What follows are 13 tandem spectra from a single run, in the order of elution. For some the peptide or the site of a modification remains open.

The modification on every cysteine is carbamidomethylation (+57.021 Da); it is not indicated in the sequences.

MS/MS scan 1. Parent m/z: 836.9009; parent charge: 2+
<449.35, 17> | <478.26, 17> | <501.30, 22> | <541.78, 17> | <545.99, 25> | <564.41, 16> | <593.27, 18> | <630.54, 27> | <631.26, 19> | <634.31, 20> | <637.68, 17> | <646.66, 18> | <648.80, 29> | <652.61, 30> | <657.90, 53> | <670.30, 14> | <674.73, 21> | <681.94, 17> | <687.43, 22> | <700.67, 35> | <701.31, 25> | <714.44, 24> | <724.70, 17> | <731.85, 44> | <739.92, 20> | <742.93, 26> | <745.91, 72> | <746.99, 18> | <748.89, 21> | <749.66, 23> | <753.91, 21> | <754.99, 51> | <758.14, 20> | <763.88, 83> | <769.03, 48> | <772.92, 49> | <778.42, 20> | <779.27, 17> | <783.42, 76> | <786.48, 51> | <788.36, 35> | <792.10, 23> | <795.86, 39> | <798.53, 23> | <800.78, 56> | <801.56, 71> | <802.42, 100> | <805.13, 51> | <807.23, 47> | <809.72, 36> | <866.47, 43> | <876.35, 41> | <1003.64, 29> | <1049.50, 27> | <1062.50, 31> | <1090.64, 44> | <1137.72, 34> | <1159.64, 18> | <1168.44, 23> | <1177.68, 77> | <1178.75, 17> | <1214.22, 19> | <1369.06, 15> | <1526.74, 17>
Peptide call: ASLSHSSHSSQS[Formyl]SSKK, very low / ASLSHSSHSS[Formyl]QSSSKK, very low / ASLSHSSHSSQSS[Formyl]SKK, very low / ASLSHSSHSSQSSS[Formyl]KK, very low
The doubt is over which residue is modified.
Ion assignments under the best match:
* 449.35 = y4
* 478.26 = b5-H2O
* 545.99 = y10++
* 564.41 = y5
* 657.90 = y12++
* 670.30 = b7
* 701.31 = y13++
* 758.14 = y14++
* 763.88 = b15++
* 801.56 = y15++
* 866.47 = y8
* 1003.64 = y9
* 1090.64 = y10
* 1159.64 = y11-H2O
* 1177.68 = y11
* 1178.75 = y11 13C
* 1526.74 = b15

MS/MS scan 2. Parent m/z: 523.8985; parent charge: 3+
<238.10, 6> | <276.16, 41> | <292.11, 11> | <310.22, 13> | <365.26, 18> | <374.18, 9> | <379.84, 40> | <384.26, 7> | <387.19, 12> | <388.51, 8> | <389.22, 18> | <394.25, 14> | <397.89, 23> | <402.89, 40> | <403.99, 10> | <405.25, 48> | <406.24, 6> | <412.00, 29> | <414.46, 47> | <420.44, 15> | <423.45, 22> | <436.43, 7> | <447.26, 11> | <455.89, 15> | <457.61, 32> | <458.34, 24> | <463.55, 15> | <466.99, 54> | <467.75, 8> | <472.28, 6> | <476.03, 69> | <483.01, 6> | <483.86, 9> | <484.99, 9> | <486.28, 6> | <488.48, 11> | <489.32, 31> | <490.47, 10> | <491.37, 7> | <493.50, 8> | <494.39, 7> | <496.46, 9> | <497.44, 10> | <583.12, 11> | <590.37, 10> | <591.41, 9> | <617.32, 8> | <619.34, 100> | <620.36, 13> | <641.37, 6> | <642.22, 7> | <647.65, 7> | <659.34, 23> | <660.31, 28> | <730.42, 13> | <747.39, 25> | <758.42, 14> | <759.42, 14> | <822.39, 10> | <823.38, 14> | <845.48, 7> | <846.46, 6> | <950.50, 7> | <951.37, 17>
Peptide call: N[Deamidated]RDEGSYQVDETR, high
Mods: deamidation on N1 | Calculated mass: 1568.6703 Da | Precursor mass error: +2.1 ppm
Ion assignments:
* 276.16 = y2
* 310.22 = y5++
* 374.18 = y6++
* 387.19 = b3
* 405.25 = y3
* 406.24 = y3 13C
* 455.89 = y7++
* 476.03 = b8++
* 619.34 = y5
* 620.36 = y5 13C
* 642.22 = b6-H2O
* 647.65 = b11++
* 660.31 = b6
* 730.42 = y6-NH3
* 747.39 = y6
* 823.38 = b7
* 951.37 = b8

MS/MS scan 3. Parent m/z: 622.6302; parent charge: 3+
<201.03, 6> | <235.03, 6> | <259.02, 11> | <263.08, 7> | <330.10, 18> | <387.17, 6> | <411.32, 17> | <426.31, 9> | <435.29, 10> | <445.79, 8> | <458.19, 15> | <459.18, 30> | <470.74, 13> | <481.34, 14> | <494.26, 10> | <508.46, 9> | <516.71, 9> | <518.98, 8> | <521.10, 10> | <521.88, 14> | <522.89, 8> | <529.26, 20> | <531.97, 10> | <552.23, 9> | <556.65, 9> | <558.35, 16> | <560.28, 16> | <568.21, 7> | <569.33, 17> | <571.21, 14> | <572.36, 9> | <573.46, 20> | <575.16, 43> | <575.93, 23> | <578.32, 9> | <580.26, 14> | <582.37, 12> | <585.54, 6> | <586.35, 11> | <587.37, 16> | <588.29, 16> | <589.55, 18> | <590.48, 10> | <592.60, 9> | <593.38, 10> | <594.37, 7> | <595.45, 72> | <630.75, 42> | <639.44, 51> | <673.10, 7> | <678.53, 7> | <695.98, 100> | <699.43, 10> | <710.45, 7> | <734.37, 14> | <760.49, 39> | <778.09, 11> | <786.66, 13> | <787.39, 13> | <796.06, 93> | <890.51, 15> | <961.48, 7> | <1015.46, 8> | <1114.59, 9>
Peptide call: QM[Oxidation]AEIQSTAGVKPS[Formyl]CSK, low / QM[Oxidation]AEIQSTAGVKPSCS[Formyl]K, low
The doubt is over which residue is modified.
Organism: Mus musculus
Ion assignments under the best match:
* 330.10 = b3-NH3
* 445.79 = y8++
* 458.19 = b4-H2O
* 459.18 = b4-NH3
* 481.34 = y9++
* 508.46 = b10-H2O++
* 531.97 = y10++
* 575.16 = y11++
* 580.26 = y16+++
* 588.29 = y5-H2O
* 630.75 = b12++
* 639.44 = y12++
* 695.98 = y13++
* 699.43 = b6-H2O
* 734.37 = y6
* 760.49 = y14++
* 796.06 = y15++
* 890.51 = y8
* 961.48 = y9
* 1015.46 = b10-H2O
* 1114.59 = b11-H2O

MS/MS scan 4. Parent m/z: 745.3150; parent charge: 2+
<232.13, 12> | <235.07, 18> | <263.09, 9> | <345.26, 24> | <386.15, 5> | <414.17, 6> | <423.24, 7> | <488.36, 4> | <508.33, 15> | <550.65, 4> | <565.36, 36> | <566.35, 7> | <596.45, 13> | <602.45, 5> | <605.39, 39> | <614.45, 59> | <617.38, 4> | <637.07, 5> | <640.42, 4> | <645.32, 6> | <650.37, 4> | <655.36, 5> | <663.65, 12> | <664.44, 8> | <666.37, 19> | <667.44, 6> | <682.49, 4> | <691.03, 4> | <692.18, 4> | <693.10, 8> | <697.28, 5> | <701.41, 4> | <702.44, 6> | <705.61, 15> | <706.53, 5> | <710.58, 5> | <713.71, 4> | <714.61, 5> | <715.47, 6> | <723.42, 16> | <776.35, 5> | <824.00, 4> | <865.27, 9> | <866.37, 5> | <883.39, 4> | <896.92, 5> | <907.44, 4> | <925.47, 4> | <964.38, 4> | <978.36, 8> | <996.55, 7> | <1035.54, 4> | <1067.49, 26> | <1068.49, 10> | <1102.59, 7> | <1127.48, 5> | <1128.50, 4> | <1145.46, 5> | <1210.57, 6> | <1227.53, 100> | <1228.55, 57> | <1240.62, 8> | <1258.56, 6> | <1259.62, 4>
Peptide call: YVCD[Dehydrated]CSGTGYLGR, low / YVCDCS[Dehydrated]GTGYLGR, very low
The doubt is over which residue is modified.
Ion assignments under the best match:
* 232.13 = y2
* 235.07 = a2
* 263.09 = b2
* 345.26 = y3
* 423.24 = b3
* 508.33 = y4
* 565.36 = y5
* 566.35 = y5 13C
* 605.39 = y11-H2O++
* 614.45 = y11++
* 663.65 = y12++
* 666.37 = y6
* 667.44 = y6 13C
* 723.42 = y7
* 907.44 = b8-H2O
* 925.47 = b8
* 964.38 = b9-H2O
* 1067.49 = y10
* 1068.49 = y10 13C
* 1127.48 = b10-H2O
* 1128.50 = b10-H2O 13C
* 1145.46 = b10
* 1210.57 = y11-NH3
* 1227.53 = y11
* 1228.55 = y11 13C
* 1240.62 = b11-H2O
* 1258.56 = b11
* 1259.62 = b11 13C

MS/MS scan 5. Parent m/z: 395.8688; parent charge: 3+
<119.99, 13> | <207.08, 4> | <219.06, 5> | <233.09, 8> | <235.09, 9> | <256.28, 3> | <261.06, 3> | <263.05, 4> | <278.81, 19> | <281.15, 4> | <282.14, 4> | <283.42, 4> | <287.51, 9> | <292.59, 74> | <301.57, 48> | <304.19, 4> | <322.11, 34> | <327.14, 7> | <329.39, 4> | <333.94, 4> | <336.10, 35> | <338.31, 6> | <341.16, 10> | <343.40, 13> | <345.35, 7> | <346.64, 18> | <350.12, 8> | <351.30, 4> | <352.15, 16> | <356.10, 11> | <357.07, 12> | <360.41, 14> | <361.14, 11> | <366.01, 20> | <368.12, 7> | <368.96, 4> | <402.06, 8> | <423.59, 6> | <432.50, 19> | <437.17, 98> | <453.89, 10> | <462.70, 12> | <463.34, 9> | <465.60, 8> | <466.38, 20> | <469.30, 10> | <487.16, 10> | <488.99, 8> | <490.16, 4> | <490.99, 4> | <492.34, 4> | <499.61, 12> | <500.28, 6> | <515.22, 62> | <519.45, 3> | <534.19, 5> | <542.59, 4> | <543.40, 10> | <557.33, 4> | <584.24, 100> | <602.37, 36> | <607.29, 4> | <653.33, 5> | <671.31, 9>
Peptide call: KTGS[Formyl]ISFDFR, low / KT[Formyl]GSISFDFR, very low / [Formyl]-KTGSISFDFR, very low / K[Formyl]TGSISFDFR, very low
The doubt is over which residue is modified.
Ion assignments under the best match:
* 119.99 = Imm-F
* 292.59 = y4++ or b6-H2O++
* 301.57 = b6++
* 322.11 = y2
* 336.10 = y5++
* 437.17 = y3
* 515.22 = b5
* 584.24 = y4
* 602.37 = b6
* 671.31 = y5

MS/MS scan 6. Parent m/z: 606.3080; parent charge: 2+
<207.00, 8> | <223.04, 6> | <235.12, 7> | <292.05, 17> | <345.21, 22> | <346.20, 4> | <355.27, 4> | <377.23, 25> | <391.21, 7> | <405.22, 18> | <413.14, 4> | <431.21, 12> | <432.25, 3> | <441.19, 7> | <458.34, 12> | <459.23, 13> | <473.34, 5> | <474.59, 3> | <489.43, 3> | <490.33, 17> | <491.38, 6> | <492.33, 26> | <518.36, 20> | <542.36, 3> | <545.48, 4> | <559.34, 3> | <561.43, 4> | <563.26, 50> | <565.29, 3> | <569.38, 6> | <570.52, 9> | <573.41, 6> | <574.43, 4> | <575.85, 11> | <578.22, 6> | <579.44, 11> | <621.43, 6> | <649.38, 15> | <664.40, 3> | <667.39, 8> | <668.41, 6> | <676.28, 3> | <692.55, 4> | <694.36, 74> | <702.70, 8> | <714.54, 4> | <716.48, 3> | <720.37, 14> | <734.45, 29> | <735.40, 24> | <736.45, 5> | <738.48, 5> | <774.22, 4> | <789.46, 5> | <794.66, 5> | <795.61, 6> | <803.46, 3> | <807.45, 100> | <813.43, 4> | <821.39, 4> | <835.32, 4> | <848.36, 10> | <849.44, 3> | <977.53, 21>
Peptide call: AYGILMATTS[Formyl]R, low / AYGILMATT[Formyl]SR, very low
The doubt is over which residue is modified.
Ion assignments under the best match:
* 235.12 = b2
* 292.05 = b3
* 377.23 = a4
* 391.21 = y3
* 405.22 = b4
* 489.43 = y9++
* 490.33 = a5
* 492.33 = y4
* 518.36 = b5
* 563.26 = y5
* 649.38 = b6
* 676.28 = y6-H2O
* 694.36 = y6
* 720.37 = b7
* 789.46 = y7-H2O
* 803.46 = b8-H2O
* 807.45 = y7
* 821.39 = b8
* 977.53 = y9

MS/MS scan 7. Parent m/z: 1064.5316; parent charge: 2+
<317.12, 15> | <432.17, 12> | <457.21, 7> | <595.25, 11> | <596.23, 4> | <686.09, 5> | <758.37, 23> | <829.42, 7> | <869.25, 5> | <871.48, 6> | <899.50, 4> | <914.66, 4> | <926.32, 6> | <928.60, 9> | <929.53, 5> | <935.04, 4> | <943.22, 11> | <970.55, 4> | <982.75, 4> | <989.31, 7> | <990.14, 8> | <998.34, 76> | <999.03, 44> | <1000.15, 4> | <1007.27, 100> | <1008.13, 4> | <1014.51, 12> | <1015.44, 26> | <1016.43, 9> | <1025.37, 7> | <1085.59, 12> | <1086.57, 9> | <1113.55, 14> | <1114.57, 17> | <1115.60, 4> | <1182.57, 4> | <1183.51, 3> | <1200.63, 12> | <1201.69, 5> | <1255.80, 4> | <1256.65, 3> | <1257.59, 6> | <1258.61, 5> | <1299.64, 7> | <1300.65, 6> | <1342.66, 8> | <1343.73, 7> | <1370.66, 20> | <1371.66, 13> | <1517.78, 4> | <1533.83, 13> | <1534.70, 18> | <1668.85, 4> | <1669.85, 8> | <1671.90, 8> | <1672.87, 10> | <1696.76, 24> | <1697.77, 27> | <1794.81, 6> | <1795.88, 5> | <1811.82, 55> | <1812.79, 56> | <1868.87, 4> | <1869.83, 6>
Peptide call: DQGRPFQGQVSGLYYN[Deamidated]GLK, very high
Mods: deamidation on N16 | Calculated mass: 2127.0385 Da | Precursor mass error: +4.8 ppm
Ion assignments:
* 317.12 = y3
* 432.17 = y4
* 457.21 = b4
* 595.25 = y5
* 596.23 = y5 13C
* 758.37 = y6
* 829.42 = b7
* 869.25 = b8-NH3
* 871.48 = y7
* 914.66 = y16++
* 928.60 = y8
* 929.53 = y8 13C
* 943.22 = y17++
* 998.34 = y18-H2O++ or y9-NH3
* 1007.27 = y18++
* 1014.51 = b9
* 1015.44 = y9
* 1016.43 = y9 13C
* 1085.59 = a10
* 1113.55 = b10
* 1114.57 = y10
* 1115.60 = y10 13C
* 1182.57 = b11-H2O
* 1200.63 = b11
* 1201.69 = b11 13C
* 1257.59 = b12
* 1258.61 = b12 13C
* 1299.64 = y12
* 1300.65 = y12 13C
* 1342.66 = a13
* 1370.66 = b13
* 1371.66 = b13 13C
* 1533.83 = b14
* 1668.85 = a15
* 1671.90 = y15
* 1672.87 = y15 13C
* 1696.76 = b15
* 1697.77 = b15 13C
* 1794.81 = b16-NH3
* 1795.88 = b16-NH3 13C
* 1811.82 = b16
* 1812.79 = b16 13C
* 1868.87 = b17

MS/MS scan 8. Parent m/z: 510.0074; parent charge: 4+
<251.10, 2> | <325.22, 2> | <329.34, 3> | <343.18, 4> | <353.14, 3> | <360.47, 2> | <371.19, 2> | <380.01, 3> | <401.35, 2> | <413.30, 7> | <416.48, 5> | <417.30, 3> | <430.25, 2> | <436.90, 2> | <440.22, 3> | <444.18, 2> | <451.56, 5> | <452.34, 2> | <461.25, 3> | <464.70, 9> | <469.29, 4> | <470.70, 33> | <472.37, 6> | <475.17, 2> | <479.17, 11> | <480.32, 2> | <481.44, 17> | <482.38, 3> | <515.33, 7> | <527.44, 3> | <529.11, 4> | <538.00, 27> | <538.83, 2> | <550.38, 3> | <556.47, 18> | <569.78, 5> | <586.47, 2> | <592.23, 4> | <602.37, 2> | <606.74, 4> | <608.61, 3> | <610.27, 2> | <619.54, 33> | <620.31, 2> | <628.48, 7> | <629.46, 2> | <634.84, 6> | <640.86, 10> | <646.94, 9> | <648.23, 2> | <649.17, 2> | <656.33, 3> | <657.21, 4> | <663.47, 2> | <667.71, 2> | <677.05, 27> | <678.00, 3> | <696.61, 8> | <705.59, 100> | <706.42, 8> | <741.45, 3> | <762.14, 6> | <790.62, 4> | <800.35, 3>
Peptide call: VD[Dehydrated]SSSGLGDYLELHIHQGK, very low / VDS[Dehydrated]SSGLGDYLELHIHQGK, very low / VDSS[Dehydrated]SGLGDYLELHIHQGK, very low / VDSSS[Dehydrated]GLGDYLELHIHQGK, very low
The doubt is over which residue is modified.
Ion assignments under the best match:
* 371.19 = b4
* 440.22 = b5-H2O
* 469.29 = y4
* 470.70 = y12+++
* 481.44 = y8++
* 515.33 = b6
* 538.00 = y9++
* 556.47 = y15+++
* 619.54 = y10++
* 640.86 = y18-H2O+++
* 646.94 = y18+++
* 677.05 = y11++
* 696.61 = y12-H2O++
* 705.59 = y12++
* 800.35 = b9

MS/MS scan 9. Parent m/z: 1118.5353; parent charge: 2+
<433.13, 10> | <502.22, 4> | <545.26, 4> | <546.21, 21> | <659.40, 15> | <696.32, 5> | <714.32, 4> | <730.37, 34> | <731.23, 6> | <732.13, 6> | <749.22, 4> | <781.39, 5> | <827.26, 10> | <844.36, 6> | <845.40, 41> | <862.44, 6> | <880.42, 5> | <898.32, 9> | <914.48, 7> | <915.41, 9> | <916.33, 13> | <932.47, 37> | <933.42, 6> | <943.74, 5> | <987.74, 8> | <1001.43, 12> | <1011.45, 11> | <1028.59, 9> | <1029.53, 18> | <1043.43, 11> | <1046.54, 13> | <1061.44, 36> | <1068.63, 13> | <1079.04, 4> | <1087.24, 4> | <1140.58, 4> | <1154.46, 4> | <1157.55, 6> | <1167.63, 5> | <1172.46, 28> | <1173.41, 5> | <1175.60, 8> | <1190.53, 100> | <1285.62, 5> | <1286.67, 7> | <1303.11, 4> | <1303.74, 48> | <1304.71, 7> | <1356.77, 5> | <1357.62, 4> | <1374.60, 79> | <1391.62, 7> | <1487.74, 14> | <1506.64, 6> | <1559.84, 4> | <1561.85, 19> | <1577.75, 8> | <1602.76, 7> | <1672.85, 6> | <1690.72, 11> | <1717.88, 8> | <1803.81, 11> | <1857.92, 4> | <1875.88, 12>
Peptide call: FNVGTDDIAIEESN[Deamidated]AIINDGK, very high
Mods: deamidation on N14 | Calculated mass: 2235.0543 Da | Precursor mass error: +0.8 ppm
Ion assignments:
* 433.13 = y4
* 502.22 = b5-NH3
* 546.21 = y5
* 659.40 = y6
* 730.37 = y7
* 732.13 = b7-NH3
* 749.22 = b7
* 844.36 = b8-H2O
* 845.40 = y8
* 862.44 = b8
* 914.48 = y9-H2O
* 915.41 = b9-H2O or y9-NH3
* 916.33 = b9-NH3
* 932.47 = y9
* 933.42 = b9
* 1028.59 = b10-H2O
* 1029.53 = b10-NH3
* 1043.43 = y10-H2O
* 1046.54 = b10
* 1061.44 = y10
* 1157.55 = b11-H2O
* 1172.46 = y11-H2O
* 1175.60 = b11
* 1190.53 = y11
* 1285.62 = y12-H2O
* 1303.74 = y12
* 1356.77 = y13-H2O
* 1374.60 = y13
* 1391.62 = b13
* 1487.74 = y14
* 1506.64 = b14
* 1577.75 = b15
* 1602.76 = y15
* 1672.85 = b16-H2O
* 1690.72 = b16
* 1717.88 = y16
* 1803.81 = b17
* 1857.92 = y18-H2O
* 1875.88 = y18

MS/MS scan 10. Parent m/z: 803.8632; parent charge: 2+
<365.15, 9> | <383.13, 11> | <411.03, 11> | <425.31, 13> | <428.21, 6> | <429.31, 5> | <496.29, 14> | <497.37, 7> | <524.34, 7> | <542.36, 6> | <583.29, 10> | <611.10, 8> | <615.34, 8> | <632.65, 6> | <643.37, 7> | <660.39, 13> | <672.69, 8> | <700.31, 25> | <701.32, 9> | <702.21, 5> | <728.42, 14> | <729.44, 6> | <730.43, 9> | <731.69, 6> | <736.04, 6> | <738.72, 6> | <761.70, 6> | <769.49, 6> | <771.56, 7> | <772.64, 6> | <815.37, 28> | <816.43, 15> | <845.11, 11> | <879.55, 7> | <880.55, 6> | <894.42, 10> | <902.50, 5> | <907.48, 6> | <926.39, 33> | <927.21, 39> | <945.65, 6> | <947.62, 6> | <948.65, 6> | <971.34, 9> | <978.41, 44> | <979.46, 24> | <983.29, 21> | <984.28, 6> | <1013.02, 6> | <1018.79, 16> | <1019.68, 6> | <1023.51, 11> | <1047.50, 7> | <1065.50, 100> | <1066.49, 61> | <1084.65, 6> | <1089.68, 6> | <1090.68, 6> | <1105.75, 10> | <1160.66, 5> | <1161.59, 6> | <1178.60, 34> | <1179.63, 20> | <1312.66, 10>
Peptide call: [Formyl]-EATVLSYDGSMFMK, low / EAT[Formyl]VLSYDGSMFMK, very low
The doubt is over which residue is modified.
Ion assignments under the best match:
* 425.31 = y3
* 524.34 = b5-H2O
* 542.36 = b5
* 643.37 = y5
* 700.31 = y6
* 701.32 = y6 13C
* 815.37 = y7
* 816.43 = y7 13C
* 907.48 = b8
* 978.41 = y8
* 979.46 = y8 13C
* 1023.51 = a10
* 1047.50 = y9-H2O
* 1065.50 = y9
* 1066.49 = y9 13C
* 1160.66 = y10-H2O
* 1161.59 = y10-NH3
* 1178.60 = y10
* 1179.63 = y10 13C

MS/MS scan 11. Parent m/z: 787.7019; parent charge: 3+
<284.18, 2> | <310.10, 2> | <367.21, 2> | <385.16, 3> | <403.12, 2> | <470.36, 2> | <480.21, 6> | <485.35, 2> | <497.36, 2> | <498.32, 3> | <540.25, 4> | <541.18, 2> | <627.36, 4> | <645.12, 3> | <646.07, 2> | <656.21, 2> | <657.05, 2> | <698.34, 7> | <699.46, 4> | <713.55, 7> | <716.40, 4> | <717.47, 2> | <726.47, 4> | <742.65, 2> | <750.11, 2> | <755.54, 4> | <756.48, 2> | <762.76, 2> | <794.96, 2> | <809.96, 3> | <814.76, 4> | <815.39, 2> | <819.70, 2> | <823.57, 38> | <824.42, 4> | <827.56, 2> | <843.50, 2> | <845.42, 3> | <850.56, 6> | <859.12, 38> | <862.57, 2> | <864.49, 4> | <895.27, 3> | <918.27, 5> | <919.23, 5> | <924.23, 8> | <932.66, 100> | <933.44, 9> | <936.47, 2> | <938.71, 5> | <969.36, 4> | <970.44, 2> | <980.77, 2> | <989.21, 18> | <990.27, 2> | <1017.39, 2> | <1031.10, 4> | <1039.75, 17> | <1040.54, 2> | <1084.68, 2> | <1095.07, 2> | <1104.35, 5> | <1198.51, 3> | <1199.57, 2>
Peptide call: GPETLFAGYNLNDNEWHT[Formyl]VR, high
Mods: formylation on T18 | Calculated mass: 2360.0822 Da | Precursor mass error: +0.7 ppm
Ion assignments:
* 284.18 = b3
* 367.21 = b4-H2O
* 480.21 = b5-H2O
* 498.32 = b5
* 540.25 = y4
* 541.18 = y4 13C
* 627.36 = b6-H2O
* 656.21 = y10++
* 698.34 = b7-H2O
* 699.46 = b7-H2O 13C
* 713.55 = y11++
* 716.40 = b7
* 717.47 = b7 13C
* 726.47 = y5
* 823.57 = y13++
* 859.12 = y14++
* 924.23 = y15-NH3++
* 932.66 = y15++
* 936.47 = b9
* 969.36 = y7
* 970.44 = y7 13C
* 989.21 = y16++
* 1039.75 = y17++
* 1084.68 = y8
* 1198.51 = y9
* 1199.57 = y9 13C

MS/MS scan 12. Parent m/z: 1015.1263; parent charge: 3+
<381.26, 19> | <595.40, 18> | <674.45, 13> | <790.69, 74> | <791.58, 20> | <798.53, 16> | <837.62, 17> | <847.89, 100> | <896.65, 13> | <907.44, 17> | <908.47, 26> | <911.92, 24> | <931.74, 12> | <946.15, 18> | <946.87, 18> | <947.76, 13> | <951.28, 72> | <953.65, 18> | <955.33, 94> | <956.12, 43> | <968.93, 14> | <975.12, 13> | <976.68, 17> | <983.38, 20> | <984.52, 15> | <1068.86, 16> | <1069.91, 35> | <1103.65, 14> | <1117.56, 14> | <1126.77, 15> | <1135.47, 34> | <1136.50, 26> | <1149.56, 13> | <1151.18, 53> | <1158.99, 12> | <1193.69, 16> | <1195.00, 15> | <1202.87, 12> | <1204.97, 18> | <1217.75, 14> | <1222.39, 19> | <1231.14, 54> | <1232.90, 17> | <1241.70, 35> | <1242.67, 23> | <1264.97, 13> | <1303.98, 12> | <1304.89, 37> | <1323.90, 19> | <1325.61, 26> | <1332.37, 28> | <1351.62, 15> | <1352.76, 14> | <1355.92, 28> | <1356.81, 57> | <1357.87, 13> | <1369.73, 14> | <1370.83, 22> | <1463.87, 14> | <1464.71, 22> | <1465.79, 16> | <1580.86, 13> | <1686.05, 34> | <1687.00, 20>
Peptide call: GSEYFCYDLSQNPIQS[Formyl]SSDEITLSFK, very low / GSEYFCYDLSQNPIQSS[Formyl]SDEITLSFK, very low / GSEYFCYDLSQNPIQSSS[Formyl]DEITLSFK, very low
The doubt is over which residue is modified.
Ion assignments under the best match:
* 381.26 = y3
* 595.40 = y5
* 790.69 = y14++
* 837.62 = y7
* 847.89 = y15++
* 907.44 = b7
* 911.92 = y16++
* 946.15 = y17-H2O++
* 955.33 = y17++
* 1117.56 = b9-H2O
* 1126.77 = y10
* 1135.47 = b9
* 1136.50 = b9 13C
* 1222.39 = b10 or y21-NH3++
* 1241.70 = y11
* 1242.67 = y11 13C
* 1332.37 = b23++
* 1369.73 = y12
* 1464.71 = b12
* 1465.79 = b12 13C

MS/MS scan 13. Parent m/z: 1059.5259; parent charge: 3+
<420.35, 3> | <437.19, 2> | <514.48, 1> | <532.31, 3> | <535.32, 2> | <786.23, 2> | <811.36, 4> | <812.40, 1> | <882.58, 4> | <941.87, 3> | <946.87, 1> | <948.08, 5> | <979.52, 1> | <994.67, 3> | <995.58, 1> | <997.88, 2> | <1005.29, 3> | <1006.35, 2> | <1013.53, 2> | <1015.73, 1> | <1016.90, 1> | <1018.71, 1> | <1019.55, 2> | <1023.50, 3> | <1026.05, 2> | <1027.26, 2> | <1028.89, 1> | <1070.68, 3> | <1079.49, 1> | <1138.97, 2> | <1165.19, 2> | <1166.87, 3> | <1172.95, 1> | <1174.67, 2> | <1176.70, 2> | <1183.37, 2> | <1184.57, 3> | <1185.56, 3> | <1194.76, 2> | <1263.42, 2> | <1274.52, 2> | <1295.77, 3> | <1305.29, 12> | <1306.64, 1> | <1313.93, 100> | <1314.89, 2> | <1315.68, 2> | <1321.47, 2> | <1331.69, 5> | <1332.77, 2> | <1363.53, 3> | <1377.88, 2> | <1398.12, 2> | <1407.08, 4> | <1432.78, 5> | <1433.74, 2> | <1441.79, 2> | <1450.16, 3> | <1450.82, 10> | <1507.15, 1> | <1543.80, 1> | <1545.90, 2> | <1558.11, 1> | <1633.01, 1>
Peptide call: YLSSVPSNFIGHLQSLTFNGMAYIDLCK as its M+1 isotope, low / YLSSVPSNFIGHLQSLTFN[Deamidated]GMAYIDLCK, very low / YLSSVPSNFIGHLQ[Deamidated]SLTFNGMAYIDLCK, very low / YLSSVPSN[Deamidated]FIGHLQSLTFNGMAYIDLCK, very low
Ion assignments under the best match:
* 420.35 = y3
* 532.31 = b5-H2O
* 811.36 = y6
* 812.40 = y6 13C
* 882.58 = y7
* 1005.29 = y27+++
* 1013.53 = y8
* 1070.68 = y9
* 1184.57 = y10
* 1313.93 = y23++
* 1331.69 = y11
* 1332.77 = y11 13C
* 1363.53 = y24++
* 1407.08 = y25++
* 1432.78 = y12
* 1433.74 = y12 13C

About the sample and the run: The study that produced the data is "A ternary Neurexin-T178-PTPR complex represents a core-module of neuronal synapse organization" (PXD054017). The study covers Mus musculus and Rattus norvegicus. Proteolytic enzyme: trypsin. Peptides were fragmented with CID. Fragment masses are of low resolution, good to about 0.5 m/z.